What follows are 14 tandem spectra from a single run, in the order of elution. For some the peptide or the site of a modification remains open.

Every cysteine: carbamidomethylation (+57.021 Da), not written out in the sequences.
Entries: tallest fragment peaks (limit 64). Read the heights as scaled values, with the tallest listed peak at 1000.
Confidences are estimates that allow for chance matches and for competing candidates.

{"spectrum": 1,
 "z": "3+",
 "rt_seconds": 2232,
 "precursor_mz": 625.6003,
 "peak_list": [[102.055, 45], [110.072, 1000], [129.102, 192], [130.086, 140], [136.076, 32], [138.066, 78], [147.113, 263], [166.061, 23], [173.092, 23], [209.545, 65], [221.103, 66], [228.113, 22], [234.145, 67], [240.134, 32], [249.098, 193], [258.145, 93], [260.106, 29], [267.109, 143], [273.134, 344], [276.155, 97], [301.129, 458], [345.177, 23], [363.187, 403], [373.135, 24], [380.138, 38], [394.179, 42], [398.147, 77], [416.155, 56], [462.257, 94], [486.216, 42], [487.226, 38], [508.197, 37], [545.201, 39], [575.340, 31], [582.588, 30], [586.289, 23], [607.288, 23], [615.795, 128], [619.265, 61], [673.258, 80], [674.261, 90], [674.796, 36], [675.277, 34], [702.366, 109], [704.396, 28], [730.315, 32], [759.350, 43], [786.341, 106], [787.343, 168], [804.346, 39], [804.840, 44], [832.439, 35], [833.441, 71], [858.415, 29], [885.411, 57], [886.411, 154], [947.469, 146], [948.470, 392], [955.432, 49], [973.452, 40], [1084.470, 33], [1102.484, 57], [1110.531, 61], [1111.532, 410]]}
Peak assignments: {"147.11": "y1 +K", "234.15": "y2 +S", "702.37": "y6", "674.80": "y11^2", "804.35": "y13^2 +MQ", "267.11": "b2 +EH", "398.15": "b3 +M", "129.10": "y1-H2O", "130.09": "y1-NH3", "730.32": "y12-NH3^2", "249.10": "b2-H2O", "380.14": "b3-H2O", "508.20": "b4-H2O", "102.06": "a1", "619.27": "prec-H2O^3", "110.07": "imm(H)", "136.08": "imm(Y)"}
Possible peptides:
#1 EHMQYCADHPEEISK via the M+1 peak (0.90)
Formula: C78H116N22O28S2; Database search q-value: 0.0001

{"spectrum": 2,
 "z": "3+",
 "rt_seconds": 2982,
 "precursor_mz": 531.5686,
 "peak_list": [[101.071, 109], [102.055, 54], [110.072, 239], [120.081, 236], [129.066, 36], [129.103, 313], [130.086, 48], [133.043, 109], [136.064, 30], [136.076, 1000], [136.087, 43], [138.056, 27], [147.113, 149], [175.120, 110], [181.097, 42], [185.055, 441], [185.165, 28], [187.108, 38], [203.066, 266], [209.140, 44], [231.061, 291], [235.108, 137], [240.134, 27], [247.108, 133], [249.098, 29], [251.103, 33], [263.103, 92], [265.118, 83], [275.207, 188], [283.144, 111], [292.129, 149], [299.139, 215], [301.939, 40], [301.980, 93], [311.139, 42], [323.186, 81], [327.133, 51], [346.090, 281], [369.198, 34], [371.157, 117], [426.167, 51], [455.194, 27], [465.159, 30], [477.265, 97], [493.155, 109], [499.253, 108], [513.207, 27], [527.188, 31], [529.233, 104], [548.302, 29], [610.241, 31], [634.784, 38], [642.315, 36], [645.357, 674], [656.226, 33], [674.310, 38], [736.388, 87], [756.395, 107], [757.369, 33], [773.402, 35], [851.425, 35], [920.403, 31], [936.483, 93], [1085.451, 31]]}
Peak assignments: {"147.11": "y1 +K", "275.21": "y2 +K", "477.27": "y4 +SD", "548.30": "y5 +A", "645.36": "y6 +P", "323.19": "y6^2", "773.40": "y7 +Q", "936.48": "y8 +Y", "231.06": "b2 +DD", "346.09": "b3 +D", "493.16": "b4 +F", "656.23": "b5 +Y", "129.10": "y1-H2O", "130.09": "y1-NH3", "187.11": "y3-NH3^2", "756.40": "y7-NH3", "203.07": "a2", "465.16": "a4", "235.11": "internal DF-CO", "263.10": "internal DF", "283.14": "internal FY-CO", "292.13": "internal YQ", "299.14": "internal YY-CO", "311.14": "internal FY", "327.13": "internal YY", "371.16": "internal PASD", "426.17": "internal DFY", "455.19": "internal YYQ", "499.25": "internal PASDK", "101.07": "imm(Q)", "120.08": "imm(F)", "136.08": "imm(Y)"}
Possible peptides:
#1 DDDFYYQPASDKK via the M+1 peak (0.99)
Formula: C71H98N16O26; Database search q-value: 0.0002

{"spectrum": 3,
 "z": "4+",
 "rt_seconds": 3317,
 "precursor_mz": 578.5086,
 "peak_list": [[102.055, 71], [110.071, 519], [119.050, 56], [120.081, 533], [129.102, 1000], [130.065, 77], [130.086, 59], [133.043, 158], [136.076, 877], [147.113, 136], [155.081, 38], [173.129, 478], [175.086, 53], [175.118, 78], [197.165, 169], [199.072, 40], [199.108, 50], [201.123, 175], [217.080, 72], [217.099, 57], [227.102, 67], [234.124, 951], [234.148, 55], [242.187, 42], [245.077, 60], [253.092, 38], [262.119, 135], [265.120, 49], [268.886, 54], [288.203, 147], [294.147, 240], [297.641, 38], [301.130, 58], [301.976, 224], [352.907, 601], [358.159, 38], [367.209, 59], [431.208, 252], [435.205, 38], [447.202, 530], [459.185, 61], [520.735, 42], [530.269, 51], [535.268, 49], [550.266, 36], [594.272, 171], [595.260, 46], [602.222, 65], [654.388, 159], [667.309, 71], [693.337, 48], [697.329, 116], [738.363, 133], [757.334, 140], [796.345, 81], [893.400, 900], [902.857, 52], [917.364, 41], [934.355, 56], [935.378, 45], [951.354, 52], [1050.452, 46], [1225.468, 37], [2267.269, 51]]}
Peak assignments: {"147.11": "y1 +K", "294.15": "y2 +M(+15.99)", "431.21": "y3 +H", "594.27": "y4 +Y", "297.64": "y4^2", "757.33": "y5 +Y", "917.36": "y6 +C", "459.19": "y6^2", "934.36": "y14^2", "242.19": "b2 +KL", "654.39": "b6", "129.10": "y1-H2O", "130.09": "y1-NH3", "367.21": "y3-CH4SO", "530.27": "y4-CH4SO", "693.34": "y5-CH4SO", "110.07": "imm(H)", "120.08": "imm(F)", "133.04": "imm(C(cam))", "136.08": "imm(Y)"}
Possible peptides:
#1 KLSLPDHHDSFDCYYHM(+15.99)K via the M+2 peak (0.99)
Formula: C102H145N27O31S2; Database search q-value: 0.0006

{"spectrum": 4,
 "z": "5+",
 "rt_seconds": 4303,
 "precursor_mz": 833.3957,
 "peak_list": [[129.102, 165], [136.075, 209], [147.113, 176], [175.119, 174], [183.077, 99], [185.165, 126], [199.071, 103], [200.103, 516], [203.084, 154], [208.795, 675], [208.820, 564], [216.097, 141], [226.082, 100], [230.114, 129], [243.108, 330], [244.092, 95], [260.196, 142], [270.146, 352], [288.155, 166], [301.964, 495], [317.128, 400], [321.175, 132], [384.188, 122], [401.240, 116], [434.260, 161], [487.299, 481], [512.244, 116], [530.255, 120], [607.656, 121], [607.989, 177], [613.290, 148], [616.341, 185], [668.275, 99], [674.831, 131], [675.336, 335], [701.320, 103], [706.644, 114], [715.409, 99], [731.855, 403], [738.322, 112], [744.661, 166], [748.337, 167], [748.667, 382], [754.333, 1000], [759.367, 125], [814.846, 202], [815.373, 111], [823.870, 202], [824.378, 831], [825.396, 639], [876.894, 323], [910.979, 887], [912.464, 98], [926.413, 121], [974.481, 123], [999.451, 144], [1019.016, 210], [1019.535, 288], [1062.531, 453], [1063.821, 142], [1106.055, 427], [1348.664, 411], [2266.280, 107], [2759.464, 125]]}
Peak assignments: {"147.11": "y1 +K", "260.20": "y2 +L", "910.98": "y15^2", "607.66": "y15^3", "1019.02": "y17^2 +SE", "1062.53": "y18^2 +S", "1106.06": "y19^2 +S", "200.10": "b2 +AQ", "530.26": "b5 +TTQ", "759.37": "b7 +TQ", "129.10": "y1-H2O", "183.08": "b2-NH3", "384.19": "b4-H2O", "512.24": "b5-H2O", "613.29": "b6-H2O", "270.15": "internal SSL-H2O", "288.16": "internal SSL", "607.99": "y15^3+i"}
Possible peptides:
#1 AQTTQTQTNPSSDDTSSSLSSSEPVELDFESHHKLELK via the M+2 peak (0.55)

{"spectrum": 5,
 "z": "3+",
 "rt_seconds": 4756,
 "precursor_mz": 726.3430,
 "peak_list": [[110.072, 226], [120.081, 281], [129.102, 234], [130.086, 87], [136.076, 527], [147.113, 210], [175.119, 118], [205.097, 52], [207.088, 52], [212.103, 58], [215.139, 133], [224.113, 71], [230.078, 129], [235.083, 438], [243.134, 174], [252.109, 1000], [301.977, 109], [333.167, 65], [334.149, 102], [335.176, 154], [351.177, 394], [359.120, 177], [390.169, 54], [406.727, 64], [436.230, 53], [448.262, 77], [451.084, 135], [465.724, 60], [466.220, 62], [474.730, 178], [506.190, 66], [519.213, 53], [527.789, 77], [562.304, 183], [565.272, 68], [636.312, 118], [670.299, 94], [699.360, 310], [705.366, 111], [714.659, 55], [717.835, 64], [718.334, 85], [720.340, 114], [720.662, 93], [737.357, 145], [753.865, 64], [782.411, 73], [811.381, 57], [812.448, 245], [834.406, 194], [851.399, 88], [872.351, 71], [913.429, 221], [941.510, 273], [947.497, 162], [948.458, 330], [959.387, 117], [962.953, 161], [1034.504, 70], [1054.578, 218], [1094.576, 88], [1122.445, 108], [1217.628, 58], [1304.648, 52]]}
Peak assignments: {"147.11": "y1 +K", "335.18": "y3 +GM", "448.26": "y4 +L", "562.30": "y5 +N", "699.36": "y6 +H", "812.45": "y7 +L", "406.73": "y7^2", "1054.58": "y9 +LE", "527.79": "y9^2", "1217.63": "y10 +Y", "1304.65": "y11 +S", "753.87": "y13^2 +SD", "811.38": "y14^2 +D", "913.43": "y16^2 +GF", "962.95": "y17^2 +V", "252.11": "b2 +NH", "351.18": "b3 +V", "670.30": "b6 +GFD", "872.35": "b8 +SD", "959.39": "b9 +S", "1122.45": "b10 +Y", "129.10": "y1-H2O", "130.09": "y1-NH3", "235.08": "b2-NH3", "333.17": "b3-H2O", "334.15": "b3-NH3", "224.11": "a2", "720.34": "prec-NH3^3", "205.10": "internal GF", "215.14": "internal LE-CO", "243.13": "internal LE", "110.07": "imm(H)", "120.08": "imm(F)", "136.08": "imm(Y)"}
Possible peptides:
#1 NHVGFDSDSYLELHNLGMK via the M+1 peak (0.99)
Formula: C95H142N26O31S; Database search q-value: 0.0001

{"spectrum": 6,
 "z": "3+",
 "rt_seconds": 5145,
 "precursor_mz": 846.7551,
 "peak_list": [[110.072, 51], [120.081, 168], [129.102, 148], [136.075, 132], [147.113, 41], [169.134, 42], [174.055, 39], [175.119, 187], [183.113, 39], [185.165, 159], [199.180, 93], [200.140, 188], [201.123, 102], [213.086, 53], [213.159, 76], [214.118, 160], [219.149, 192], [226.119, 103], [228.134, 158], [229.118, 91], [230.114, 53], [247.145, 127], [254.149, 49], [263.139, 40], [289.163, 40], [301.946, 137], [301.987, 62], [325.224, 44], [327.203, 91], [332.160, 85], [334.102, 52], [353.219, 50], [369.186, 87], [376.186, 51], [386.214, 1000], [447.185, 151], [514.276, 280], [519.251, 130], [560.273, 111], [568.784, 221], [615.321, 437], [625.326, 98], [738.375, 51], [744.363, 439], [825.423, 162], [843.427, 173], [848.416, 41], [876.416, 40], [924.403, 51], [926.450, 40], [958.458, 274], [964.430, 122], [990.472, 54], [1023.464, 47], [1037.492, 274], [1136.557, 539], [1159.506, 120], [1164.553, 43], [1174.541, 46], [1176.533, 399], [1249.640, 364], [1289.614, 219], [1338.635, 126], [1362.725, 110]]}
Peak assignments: {"175.12": "y1 +R", "289.16": "y2 +N", "386.21": "y3 +P", "514.28": "y4 +Q", "615.32": "y5 +T", "744.36": "y6 +E", "843.43": "y7 +V", "958.46": "y8 +D", "1176.53": "y9 +W(+31.99)", "1289.61": "y10 +I", "213.16": "b2 +IV", "738.38": "b7", "825.42": "b8 +S", "1037.49": "b10 +PD", "519.25": "b10^2", "1136.56": "b11 +V", "568.78": "b11^2", "1249.64": "b12 +L", "625.33": "b12^2", "1362.73": "b13 +I", "848.42": "b15^2 +W(+31.99)D", "369.19": "y3-NH3", "1159.51": "y9-NH3", "185.17": "a2", "201.12": "internal VE-CO", "213.09": "internal PD", "226.12": "internal QP", "229.12": "internal VE", "230.11": "internal TQ", "332.16": "internal IW(+31.99)", "334.10": "internal W(+31.99)D", "447.19": "internal IW(+31.99)D", "560.27": "internal LIW(+31.99)D", "110.07": "imm(H)"}
Possible peptides:
#1 IVATHTDSPDVLIW(+31.99)DVETQPNR (0.90)
Formula: C110H172N30O39; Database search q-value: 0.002

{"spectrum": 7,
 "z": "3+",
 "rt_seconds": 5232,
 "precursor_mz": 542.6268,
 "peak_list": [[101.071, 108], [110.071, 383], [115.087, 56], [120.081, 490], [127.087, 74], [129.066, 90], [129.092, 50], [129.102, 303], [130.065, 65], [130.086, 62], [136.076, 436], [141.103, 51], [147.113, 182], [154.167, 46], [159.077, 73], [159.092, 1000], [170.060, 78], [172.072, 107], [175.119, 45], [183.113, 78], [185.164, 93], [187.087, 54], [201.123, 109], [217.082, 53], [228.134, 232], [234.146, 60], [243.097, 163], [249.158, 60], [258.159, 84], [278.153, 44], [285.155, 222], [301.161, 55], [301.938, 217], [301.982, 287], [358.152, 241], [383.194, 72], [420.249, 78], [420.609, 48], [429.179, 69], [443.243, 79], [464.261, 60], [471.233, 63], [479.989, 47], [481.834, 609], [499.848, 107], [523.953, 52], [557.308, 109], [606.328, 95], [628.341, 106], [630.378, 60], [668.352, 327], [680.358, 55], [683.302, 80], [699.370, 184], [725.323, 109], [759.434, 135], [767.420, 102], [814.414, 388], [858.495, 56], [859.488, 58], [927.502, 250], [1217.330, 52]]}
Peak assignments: {"147.11": "y1 +K", "234.15": "y2 +S", "420.25": "y4 +SV", "557.31": "y5 +H", "628.34": "y6 +A", "814.41": "y7 +W", "927.50": "y8 +I", "464.26": "y8^2", "606.33": "y11^2 +GNI", "699.37": "y12^2 +W", "129.07": "b2 +GA", "228.13": "b3 +V", "471.23": "b5 +WG", "129.10": "y1-H2O", "130.09": "y1-NH3", "680.36": "b7-H2O", "101.07": "a2", "443.24": "a5", "285.16": "internal GNI", "358.15": "internal WGN", "110.07": "imm(H)", "159.09": "imm(W)"}
Possible peptides:
#1 GAVWGNIIWAHSVSK via the M+1 peak (0.99)
Formula: C76H113N21O19; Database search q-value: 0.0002

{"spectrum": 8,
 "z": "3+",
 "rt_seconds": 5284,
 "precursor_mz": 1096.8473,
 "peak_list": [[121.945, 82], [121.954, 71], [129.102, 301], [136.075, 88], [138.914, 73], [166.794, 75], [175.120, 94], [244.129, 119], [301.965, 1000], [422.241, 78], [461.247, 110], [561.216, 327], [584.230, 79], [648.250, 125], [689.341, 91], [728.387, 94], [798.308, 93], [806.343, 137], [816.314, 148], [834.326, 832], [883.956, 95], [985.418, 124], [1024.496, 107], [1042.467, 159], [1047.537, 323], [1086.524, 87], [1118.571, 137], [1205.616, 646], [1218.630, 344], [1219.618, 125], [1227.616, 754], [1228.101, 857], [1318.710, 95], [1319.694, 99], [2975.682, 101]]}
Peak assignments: {"175.12": "y1 +R", "461.25": "y4 +SAQ", "1047.54": "y10", "1118.57": "y11 +A", "1205.62": "y12 +S", "1318.71": "y13 +I", "728.39": "y14^2 +H", "1086.52": "y21^2", "1227.62": "y24^2 +PGQ", "561.22": "b5", "648.25": "b6 +S", "834.33": "b7 +W", "985.42": "b18^2", "816.31": "b7-H2O", "244.13": "internal DK"}
Possible peptides:
#1 SDDKDSWPGQWDISSAGHISAGDTSLLSAQR via the M+1 peak (0.90)
Formula: C139H211N41O52; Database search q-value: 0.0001

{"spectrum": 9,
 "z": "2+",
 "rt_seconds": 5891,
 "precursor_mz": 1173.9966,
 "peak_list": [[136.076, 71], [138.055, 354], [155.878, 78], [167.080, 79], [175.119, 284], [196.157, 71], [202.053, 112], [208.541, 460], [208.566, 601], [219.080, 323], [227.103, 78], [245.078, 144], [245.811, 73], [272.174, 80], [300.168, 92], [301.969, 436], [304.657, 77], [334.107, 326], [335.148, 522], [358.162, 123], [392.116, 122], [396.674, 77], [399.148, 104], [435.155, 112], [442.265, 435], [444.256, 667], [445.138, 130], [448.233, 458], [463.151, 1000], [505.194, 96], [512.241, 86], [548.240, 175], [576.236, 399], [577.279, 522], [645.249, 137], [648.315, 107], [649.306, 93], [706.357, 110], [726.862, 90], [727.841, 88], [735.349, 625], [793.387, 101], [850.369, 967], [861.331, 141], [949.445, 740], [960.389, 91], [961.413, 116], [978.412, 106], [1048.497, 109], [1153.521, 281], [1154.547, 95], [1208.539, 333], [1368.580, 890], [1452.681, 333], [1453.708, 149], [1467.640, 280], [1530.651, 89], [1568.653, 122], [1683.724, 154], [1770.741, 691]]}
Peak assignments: {"175.12": "y1 +R", "335.15": "y2 +C", "448.23": "y3 +L", "577.28": "y4 +E", "648.32": "y5 +A", "735.35": "y6 +S", "850.37": "y7 +D", "949.45": "y8 +V", "1048.50": "y9 +V", "1208.54": "y10 +C", "1368.58": "y11 +C", "1467.64": "y12 +V", "1683.72": "y14 +DT", "1770.74": "y15 +S", "219.08": "b2 +AM(+15.99)", "334.11": "b3 +D", "463.15": "b4 +E", "576.24": "b5 +I", "978.41": "b9", "445.14": "b4-H2O", "645.25": "b6-H2O", "861.33": "b8-H2O", "960.39": "b9-H2O", "435.16": "a4", "548.24": "a5", "245.08": "internal DE", "358.16": "internal DEI", "392.12": "internal M(+15.99)DE", "505.19": "internal M(+15.99)DEI"}
Possible peptides:
#1 AM(+15.99)DEISDTVCCVVDSAELCR via the M+1 peak (0.99)
Formula: C91H152N26O38S4; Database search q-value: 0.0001

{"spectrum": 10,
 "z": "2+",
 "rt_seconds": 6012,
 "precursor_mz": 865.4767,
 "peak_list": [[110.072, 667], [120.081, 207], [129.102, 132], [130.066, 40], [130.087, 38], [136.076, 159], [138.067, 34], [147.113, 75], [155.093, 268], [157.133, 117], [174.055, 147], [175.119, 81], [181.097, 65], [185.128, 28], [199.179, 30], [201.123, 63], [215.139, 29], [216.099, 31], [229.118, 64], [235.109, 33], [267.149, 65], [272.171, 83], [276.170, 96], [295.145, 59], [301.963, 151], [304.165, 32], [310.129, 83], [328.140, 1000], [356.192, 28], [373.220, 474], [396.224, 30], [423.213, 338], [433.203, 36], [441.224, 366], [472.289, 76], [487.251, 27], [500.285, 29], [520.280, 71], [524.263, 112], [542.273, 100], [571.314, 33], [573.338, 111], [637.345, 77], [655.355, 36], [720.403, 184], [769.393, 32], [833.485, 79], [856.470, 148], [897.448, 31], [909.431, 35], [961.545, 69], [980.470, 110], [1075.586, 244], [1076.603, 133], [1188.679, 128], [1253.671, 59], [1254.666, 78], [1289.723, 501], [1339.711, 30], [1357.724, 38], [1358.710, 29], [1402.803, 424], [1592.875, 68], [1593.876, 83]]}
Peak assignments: {"175.12": "y1 +R", "276.17": "y2 +T", "373.22": "y3 +P", "472.29": "y4 +V", "573.34": "y5 +T", "720.40": "y6 +F", "833.49": "y7 +L", "961.55": "y8 +Q", "1075.59": "y9 +N", "1188.68": "y10 +I", "1289.72": "y11 +T", "1402.80": "y12 +I", "1592.88": "y13 +W(+3.99)", "328.14": "b2 +HW(+3.99)", "441.22": "b3 +I", "542.27": "b4 +T", "655.36": "b5 +I", "769.39": "b6 +N", "897.45": "b7 +Q", "1357.72": "b11", "356.19": "y3-NH3", "310.13": "b2-H2O", "423.21": "b3-H2O", "524.26": "b4-H2O", "637.35": "b5-H2O", "1339.71": "b11-H2O", "856.47": "prec-H2O^2", "201.12": "internal TV", "215.14": "internal IT", "304.17": "internal W(+3.99)I", "110.07": "imm(H)", "120.08": "imm(F)", "1593.88": "y13+i"}
Possible peptides:
#1 HW(+3.99)ITINQLFTVPTR (0.90)
Formula: C80H124N22O21; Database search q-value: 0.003

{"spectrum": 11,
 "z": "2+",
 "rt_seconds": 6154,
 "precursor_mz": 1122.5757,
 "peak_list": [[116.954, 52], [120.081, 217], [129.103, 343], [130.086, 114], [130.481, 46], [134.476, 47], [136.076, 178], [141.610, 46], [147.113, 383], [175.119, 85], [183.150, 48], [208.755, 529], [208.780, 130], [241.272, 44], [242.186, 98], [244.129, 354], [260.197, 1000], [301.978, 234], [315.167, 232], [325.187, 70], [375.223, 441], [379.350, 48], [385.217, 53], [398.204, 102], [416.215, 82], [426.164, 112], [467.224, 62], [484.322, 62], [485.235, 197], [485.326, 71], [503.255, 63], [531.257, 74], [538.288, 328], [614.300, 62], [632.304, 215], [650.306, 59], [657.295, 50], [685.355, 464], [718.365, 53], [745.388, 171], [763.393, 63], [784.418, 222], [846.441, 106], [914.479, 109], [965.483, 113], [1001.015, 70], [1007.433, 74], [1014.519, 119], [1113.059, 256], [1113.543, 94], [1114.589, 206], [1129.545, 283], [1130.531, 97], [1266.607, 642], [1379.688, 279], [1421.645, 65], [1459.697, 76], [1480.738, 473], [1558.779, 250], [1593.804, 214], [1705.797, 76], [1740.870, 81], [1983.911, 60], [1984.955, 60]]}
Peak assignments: {"147.11": "y1 +K", "260.20": "y2 +L", "375.22": "y3 +D", "538.29": "y4 +Y", "685.36": "y5 +F", "784.42": "y6 +V", "1014.52": "y8 +TE", "1129.55": "y9 +D", "1266.61": "y10 +H", "1379.69": "y11 +L", "1480.74": "y12 +T", "1593.80": "y13 +L", "1740.87": "y14 +F", "914.48": "y15^2 +S", "244.13": "b3 +SGV", "315.17": "b4 +A", "416.22": "b5 +T", "503.26": "b6 +S", "650.31": "b7 +F", "763.39": "b8 +L", "1114.59": "b11 +TLH", "1459.70": "b14 +DTE", "1558.78": "b15 +V", "1983.91": "b18 +FYD", "129.10": "y1-H2O", "130.09": "y1-NH3", "242.19": "y2-H2O", "398.20": "b5-H2O", "485.24": "b6-H2O", "632.30": "b7-H2O", "745.39": "b8-H2O", "846.44": "b9-H2O", "1113.06": "prec-H2O^2", "1113.54": "prec-NH3^2", "426.16": "internal FYD", "467.22": "internal TLHD", "120.08": "imm(F)", "136.08": "imm(Y)"}
Possible peptides:
#1 SGVATSFLTLHDTEVFYDLK via the M+1 peak (0.90)
Formula: C103H155N23O33; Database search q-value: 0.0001

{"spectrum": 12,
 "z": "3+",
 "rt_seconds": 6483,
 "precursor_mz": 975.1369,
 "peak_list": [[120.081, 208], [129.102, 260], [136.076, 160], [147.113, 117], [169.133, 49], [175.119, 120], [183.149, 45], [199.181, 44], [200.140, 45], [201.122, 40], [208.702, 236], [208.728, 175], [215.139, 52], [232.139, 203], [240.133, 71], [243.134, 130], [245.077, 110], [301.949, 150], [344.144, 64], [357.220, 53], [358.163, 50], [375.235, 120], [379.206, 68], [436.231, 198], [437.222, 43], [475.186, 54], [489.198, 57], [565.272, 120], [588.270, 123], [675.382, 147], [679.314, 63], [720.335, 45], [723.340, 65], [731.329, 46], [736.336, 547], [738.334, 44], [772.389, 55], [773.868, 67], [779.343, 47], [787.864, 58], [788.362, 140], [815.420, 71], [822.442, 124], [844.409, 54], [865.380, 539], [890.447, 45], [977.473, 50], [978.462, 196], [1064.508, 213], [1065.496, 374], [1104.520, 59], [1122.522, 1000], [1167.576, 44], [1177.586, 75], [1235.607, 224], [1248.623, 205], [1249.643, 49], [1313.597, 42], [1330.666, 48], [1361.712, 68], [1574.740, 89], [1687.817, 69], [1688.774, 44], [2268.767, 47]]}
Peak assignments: {"175.12": "y1 +R", "232.14": "y2 +G", "379.21": "y3 +F", "436.23": "y4 +G", "565.27": "y5 +E", "679.31": "y6 +N", "736.34": "y7 +G", "865.38": "y8 +E", "978.46": "y9 +L", "1065.50": "y10 +S", "1122.52": "y11 +G", "1235.61": "y12 +I", "375.24": "b3 +KFV", "675.38": "b7", "822.44": "b8 +F", "1167.58": "b12", "1330.67": "b13 +Y", "723.34": "b14^2 +D", "1574.74": "b15 +E", "787.86": "b15^2", "1687.82": "b16 +L", "844.41": "b16^2", "1104.52": "y11-H2O", "788.36": "y15-NH3^2", "1313.60": "b13-NH3", "779.34": "b15-NH3^2", "201.12": "internal SL", "215.14": "internal EL-CO", "243.13": "internal EL", "245.08": "internal DE", "358.16": "internal DEL", "120.08": "imm(F)", "136.08": "imm(Y)"}
Possible peptides:
#1 KFVGSGVFGSNSYDELIGSLEGNEGFGR via the M+1 peak (0.99)
Formula: C129H192N34O44; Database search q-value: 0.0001

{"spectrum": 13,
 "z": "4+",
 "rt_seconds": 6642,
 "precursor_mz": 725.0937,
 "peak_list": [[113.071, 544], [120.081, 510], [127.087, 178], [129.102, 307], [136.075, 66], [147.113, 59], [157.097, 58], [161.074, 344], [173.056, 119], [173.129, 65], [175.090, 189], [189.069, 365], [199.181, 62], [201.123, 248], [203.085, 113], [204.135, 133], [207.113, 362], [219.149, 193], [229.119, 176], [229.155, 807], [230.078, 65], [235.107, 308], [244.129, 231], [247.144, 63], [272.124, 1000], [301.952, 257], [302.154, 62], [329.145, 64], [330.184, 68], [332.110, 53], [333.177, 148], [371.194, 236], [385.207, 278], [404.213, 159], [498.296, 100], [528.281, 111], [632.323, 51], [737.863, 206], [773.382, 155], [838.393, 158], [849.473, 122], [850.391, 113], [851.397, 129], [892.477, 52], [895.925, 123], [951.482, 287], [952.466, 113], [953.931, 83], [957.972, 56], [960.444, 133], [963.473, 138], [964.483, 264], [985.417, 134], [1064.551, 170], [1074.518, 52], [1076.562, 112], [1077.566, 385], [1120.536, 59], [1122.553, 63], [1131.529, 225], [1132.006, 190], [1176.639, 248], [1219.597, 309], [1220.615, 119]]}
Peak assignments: {"147.11": "y1 +K", "528.28": "y4 +FFS", "1120.54": "y9", "737.86": "y12^2 +PEK", "773.38": "y13^2 +A", "895.93": "y15^2 +NM", "960.44": "y16^2 +E", "1131.53": "y19^2 +DNL", "189.07": "b2 +GM", "302.15": "b3 +L", "129.10": "y1-H2O", "161.07": "a2", "120.08": "imm(F)", "136.08": "imm(Y)"}
Possible peptides:
#1 GMLSFVDNLENMAPEKGEYKDFFSK via the M+1 peak (0.80)
#2 GMLSFVDN(+0.98)LENMAPEKGEYKDFFSK (0.10)
The 1 Da shift has two readings: isotope or deamidation.

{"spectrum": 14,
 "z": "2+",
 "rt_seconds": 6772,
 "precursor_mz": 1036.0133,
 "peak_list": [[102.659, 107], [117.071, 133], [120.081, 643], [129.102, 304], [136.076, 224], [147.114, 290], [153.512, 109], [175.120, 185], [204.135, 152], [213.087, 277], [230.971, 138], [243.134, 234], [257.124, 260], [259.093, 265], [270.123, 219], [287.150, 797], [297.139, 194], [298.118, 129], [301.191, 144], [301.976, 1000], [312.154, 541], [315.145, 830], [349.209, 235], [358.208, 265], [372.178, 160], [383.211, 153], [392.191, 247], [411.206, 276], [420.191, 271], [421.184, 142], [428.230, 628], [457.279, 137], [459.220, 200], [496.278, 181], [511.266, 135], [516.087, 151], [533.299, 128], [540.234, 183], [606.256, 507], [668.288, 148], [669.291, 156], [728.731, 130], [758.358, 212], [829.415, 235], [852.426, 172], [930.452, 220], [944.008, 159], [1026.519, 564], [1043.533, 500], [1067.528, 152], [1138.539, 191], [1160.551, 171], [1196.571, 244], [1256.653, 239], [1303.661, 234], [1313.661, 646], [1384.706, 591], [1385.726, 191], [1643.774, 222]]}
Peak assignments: {"147.11": "y1 +K", "349.21": "y3 +TT", "496.28": "y4 +F", "758.36": "y6 +FD", "829.42": "y7 +A", "930.45": "y8 +T", "1043.53": "y9 +L", "1256.65": "y12 +GGV", "1313.66": "y13 +G", "1384.71": "y14 +A", "315.15": "b2 +QW", "428.23": "b3 +I", "129.10": "y1-H2O", "297.14": "b2-H2O", "298.12": "b2-NH3", "411.21": "b3-NH3", "669.29": "b5-NH3", "287.15": "a2", "1026.52": "prec-H2O^2", "243.13": "internal IE", "259.09": "internal EE", "372.18": "internal IEE", "120.08": "imm(F)"}
Possible peptides:
#1 QWIEEAGGGVLTAFDFTTK via the M+1 peak (0.99)
Formula: C95H140N22O30; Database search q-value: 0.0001

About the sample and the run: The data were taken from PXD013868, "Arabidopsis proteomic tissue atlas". The specimen is from Arabidopsis thaliana. Experimental condition: strain: Columbia-0; genotype: wild type. The protein sample was treated with trypsin for digestion. Setup: Q Exactive HF, HCD.